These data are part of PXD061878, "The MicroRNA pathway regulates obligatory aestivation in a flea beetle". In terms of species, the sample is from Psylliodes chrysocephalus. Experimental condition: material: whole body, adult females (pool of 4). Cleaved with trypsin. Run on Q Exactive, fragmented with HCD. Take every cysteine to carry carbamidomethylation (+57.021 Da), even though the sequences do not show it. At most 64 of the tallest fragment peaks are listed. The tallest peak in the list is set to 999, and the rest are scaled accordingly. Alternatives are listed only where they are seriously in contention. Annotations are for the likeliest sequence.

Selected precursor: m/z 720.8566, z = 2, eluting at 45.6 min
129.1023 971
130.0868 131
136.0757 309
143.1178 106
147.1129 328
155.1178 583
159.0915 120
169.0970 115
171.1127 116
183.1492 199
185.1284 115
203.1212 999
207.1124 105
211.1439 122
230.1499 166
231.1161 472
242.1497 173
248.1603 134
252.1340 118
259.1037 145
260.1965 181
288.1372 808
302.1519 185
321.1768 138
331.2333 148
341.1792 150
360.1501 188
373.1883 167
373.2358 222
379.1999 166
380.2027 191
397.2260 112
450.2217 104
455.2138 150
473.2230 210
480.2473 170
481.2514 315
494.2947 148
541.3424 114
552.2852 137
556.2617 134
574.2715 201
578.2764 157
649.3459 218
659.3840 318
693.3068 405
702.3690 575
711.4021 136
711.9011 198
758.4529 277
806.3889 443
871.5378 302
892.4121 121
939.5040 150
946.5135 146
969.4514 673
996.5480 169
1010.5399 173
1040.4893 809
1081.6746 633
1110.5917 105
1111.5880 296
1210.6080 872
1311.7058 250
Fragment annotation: 129.1023 y1-H2O | 130.0868 y1-NH3 | 136.0757 imm. Y | 147.1129 y1 | 203.1212 a2 | 231.1161 b2 | 242.1497 internal-GLA | 288.1372 b3 | 302.1519 internal-MGL | 321.1768 y3 | 373.1883 internal-MGLA | 450.2217 y4 | 578.2764 y5 | 693.3068 y6 | 806.3889 y7 | 969.4514 y8 | 1040.4893 y9
Proposed sequence: VMGLAYLDQESSK - 99%
PTMs: none; Molecular formula: C62H101N15O22S; Calculated mass: 1439.6966 Da; Mass error: +1.4 ppm; Matched intensity: 42%; Measured neutral mass: 1439.699 Da; Residues the ladder does not order: V1-M2